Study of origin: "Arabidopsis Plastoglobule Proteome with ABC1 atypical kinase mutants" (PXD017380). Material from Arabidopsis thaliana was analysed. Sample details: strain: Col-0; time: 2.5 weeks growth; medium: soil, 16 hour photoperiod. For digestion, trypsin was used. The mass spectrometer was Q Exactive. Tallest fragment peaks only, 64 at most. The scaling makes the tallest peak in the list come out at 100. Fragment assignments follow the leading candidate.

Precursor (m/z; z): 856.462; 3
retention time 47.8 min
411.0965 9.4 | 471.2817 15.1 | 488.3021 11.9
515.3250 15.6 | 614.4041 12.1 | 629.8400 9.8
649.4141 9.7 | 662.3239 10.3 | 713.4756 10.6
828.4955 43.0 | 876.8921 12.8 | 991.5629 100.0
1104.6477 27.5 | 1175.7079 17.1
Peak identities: 515.3250 y4, 614.4041 y5, 713.4756 y6, 828.4955 y7, 991.5629 y8, 1104.6477 y9, 1175.7079 y10
Rank 1: LFINSPGGSLSATM(+15.99)AIYDVVQLVR 0.90
Modified residues: oxidation on M14
Elemental formula: C115H187N29O35S
Monoisotopic mass: 2566.3465 Da
Cleavages seen: 7 of 23
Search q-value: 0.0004
Precursor neutral mass: 2566.364 Da